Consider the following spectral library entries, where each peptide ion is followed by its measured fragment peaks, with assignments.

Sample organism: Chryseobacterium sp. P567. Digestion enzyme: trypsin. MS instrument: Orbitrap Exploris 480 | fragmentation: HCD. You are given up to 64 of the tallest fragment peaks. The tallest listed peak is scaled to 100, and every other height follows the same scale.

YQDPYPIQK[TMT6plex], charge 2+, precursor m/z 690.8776
  mz=1180.577 int=10
  mz=1089.614 int=6 y7
  mz=1067.493 int=42
  mz=974.586 int=23 y6
  mz=963.478 int=4
  mz=958.543 int=21
  mz=958.042 int=13
  mz=957.539 int=3
  mz=922.525 int=7
  mz=904.429 int=43
  mz=877.533 int=10 y5
  mz=872.989 int=9
  mz=823.457 int=5
  mz=758.934 int=17
  mz=758.434 int=4
  mz=744.399 int=35
  mz=714.470 int=100 y4
  mz=705.397 int=3
  mz=687.379 int=6
  mz=684.910 int=5
  mz=642.723 int=3
  mz=617.418 int=11 y3
  mz=574.294 int=28
  mz=557.349 int=13
  mz=525.199 int=4
  mz=517.273 int=4
  mz=504.334 int=38 y2
  mz=487.307 int=6 y2-NH3
  mz=446.236 int=4
  mz=439.270 int=5 y5²⁺
  mz=428.307 int=6
  mz=407.156 int=13 b3
  mz=390.129 int=5 b3-NH3
  mz=376.276 int=19 y1
  mz=376.150 int=4 int(DPY)
  mz=357.739 int=20 y4²⁺
  mz=339.203 int=3 int(PIQ)
  mz=329.239 int=12
  mz=324.099 int=4
  mz=301.243 int=7
  mz=296.197 int=19
  mz=292.129 int=11 b2
  mz=275.103 int=6 b2-NH3
  mz=272.172 int=4
  mz=261.123 int=9
  mz=249.160 int=7
  mz=246.156 int=13
  mz=244.093 int=10
  mz=233.128 int=17
  mz=230.170 int=31 cleaved tag
  mz=215.139 int=3
  mz=213.087 int=8
  mz=211.144 int=5
  mz=202.077 int=11
  mz=201.123 int=12
  mz=187.144 int=5
  mz=185.092 int=4
  mz=183.149 int=11
  mz=183.113 int=12
  mz=181.097 int=24
  mz=175.119 int=10
  mz=173.128 int=9
  mz=136.076 int=79 imm. Y
  mz=133.043 int=5
Confidence: 0.90

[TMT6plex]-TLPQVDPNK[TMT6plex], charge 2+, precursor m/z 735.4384
  mz=1315.754 int=11
  mz=1314.756 int=7
  mz=1313.751 int=7
  mz=1312.755 int=2
  mz=1297.736 int=2
  mz=1240.710 int=3
  mz=1139.658 int=5 y8
  mz=1112.620 int=2
  mz=1026.577 int=33 y7
  mz=929.524 int=2 y6
  mz=912.496 int=1 y6-NH3
  mz=883.507 int=38 b6
  mz=872.454 int=2
  mz=870.452 int=2
  mz=801.466 int=6 y5
  mz=768.480 int=7 b5
  mz=740.486 int=2 a5
  mz=726.928 int=4 precursor-NH3²⁺
  mz=726.437 int=4 precursor-H2O²⁺
  mz=713.429 int=2
  mz=710.349 int=2
  mz=709.347 int=2
  mz=707.380 int=9
  mz=702.398 int=13 y4
  mz=690.435 int=5
  mz=669.413 int=10 b4
  mz=641.417 int=2 a4
  mz=606.333 int=14
  mz=605.334 int=3
  mz=589.386 int=3
  mz=587.371 int=100 y3
  mz=586.369 int=2
  mz=578.338 int=2
  mz=570.340 int=3 y8²⁺
  mz=569.361 int=2 y3-H2O
  mz=546.286 int=4
  mz=541.357 int=2 b3
  mz=535.294 int=5
  mz=534.299 int=2
  mz=513.793 int=3 y7²⁺
  mz=490.318 int=3 y2
  mz=475.344 int=3
  mz=444.302 int=44 b2
  mz=440.213 int=6 int(PQVD)
  mz=433.252 int=2
  mz=431.245 int=2
  mz=426.291 int=5 b2-H2O
  mz=416.307 int=12 a2
  mz=415.248 int=2
  mz=400.276 int=4
  mz=376.276 int=18 y1
  mz=372.281 int=2
  mz=331.218 int=37 b1
  mz=325.186 int=2 int(PQV)
  mz=313.207 int=2
  mz=303.223 int=6 a1
  mz=287.192 int=4
  mz=230.170 int=33 cleaved tag
  mz=226.118 int=7 int(PQ)
  mz=202.077 int=8
  mz=175.156 int=3
  mz=173.149 int=4
  mz=136.075 int=4
  mz=114.065 int=2
Confidence: 0.99

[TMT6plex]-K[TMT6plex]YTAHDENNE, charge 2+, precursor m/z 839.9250
  mz=1521.719 int=9
  mz=1504.687 int=4
  mz=1174.674 int=4
  mz=1165.651 int=3
  mz=1164.537 int=6
  mz=1059.631 int=5 b5
  mz=1017.534 int=7
  mz=922.575 int=8 b4
  mz=894.577 int=4 a4
  mz=851.539 int=7 b3
  mz=831.416 int=18 precursor-NH3²⁺
  mz=830.924 int=7 precursor-H2O²⁺
  mz=822.407 int=7
  mz=817.413 int=6
  mz=766.894 int=26
  mz=766.395 int=10 b9²⁺
  mz=765.448 int=4
  mz=757.278 int=3 y6
  mz=752.898 int=4
  mz=750.491 int=5 b2
  mz=743.888 int=4
  mz=709.377 int=16 b8²⁺
  mz=695.383 int=4
  mz=660.870 int=5
  mz=652.357 int=24 b7²⁺
  mz=651.861 int=7
  mz=638.358 int=9
  mz=587.835 int=73 b6²⁺
  mz=587.430 int=6 b1
  mz=581.920 int=4
  mz=551.844 int=6
  mz=530.321 int=19 b5²⁺
  mz=529.959 int=3
  mz=516.325 int=19
  mz=499.767 int=3
  mz=461.791 int=7
  mz=426.273 int=6
  mz=337.161 int=3
  mz=263.644 int=3
  mz=261.091 int=3
  mz=240.305 int=3
  mz=230.171 int=6 cleaved tag
  mz=213.101 int=3
  mz=202.078 int=100
  mz=193.979 int=4
  mz=188.917 int=3
  mz=147.997 int=3
  mz=131.228 int=2
  mz=110.071 int=7 imm. H
Confidence: 0.99

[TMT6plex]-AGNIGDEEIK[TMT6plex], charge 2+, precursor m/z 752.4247
  mz=1465.722 int=3
  mz=1349.719 int=39
  mz=1346.716 int=100
  mz=1345.713 int=39
  mz=1331.699 int=9
  mz=1329.689 int=12
  mz=1328.692 int=11
  mz=1327.709 int=3
  mz=1274.675 int=22
  mz=1203.640 int=23 y9
  mz=1161.587 int=4
  mz=1146.600 int=11
  mz=1132.608 int=4
  mz=1129.592 int=9 y8-NH3
  mz=1128.573 int=27 b9
  mz=1100.577 int=5 a9
  mz=1046.511 int=2
  mz=1032.580 int=12 y7
  mz=1015.487 int=41 b8
  mz=987.489 int=9 a8
  mz=919.603 int=3
  mz=919.492 int=41 y6
  mz=886.446 int=16 b7
  mz=862.470 int=9 y5
  mz=858.449 int=3 a7
  mz=757.403 int=59 b6
  mz=747.444 int=44 y4
  mz=743.912 int=33 precursor-NH3²⁺
  mz=743.420 int=23 precursor-H2O²⁺
  mz=743.346 int=3
  mz=729.430 int=11 y4-H2O
  mz=720.360 int=8
  mz=719.363 int=3
  mz=673.862 int=3
  mz=660.394 int=4
  mz=642.376 int=9 b5
  mz=618.401 int=16 y3
  mz=585.355 int=24 b4
  mz=557.360 int=22 a4
  mz=534.345 int=3
  mz=489.360 int=29 y2
  mz=472.271 int=41 b3
  mz=444.275 int=7 a3
  mz=376.276 int=65 y1
  mz=376.245 int=3
  mz=375.255 int=4
  mz=372.244 int=8
  mz=358.229 int=14 b2
  mz=344.249 int=3
  mz=344.214 int=4
  mz=301.207 int=32 b1
  mz=273.212 int=15 a1
  mz=248.180 int=4
  mz=230.170 int=94 cleaved tag
  mz=202.078 int=52
  mz=188.159 int=5
  mz=186.153 int=3
  mz=175.156 int=8
  mz=175.119 int=3
  mz=173.149 int=6
  mz=158.129 int=3
  mz=149.637 int=4
  mz=112.833 int=3
  mz=110.071 int=3
Confidence: 0.99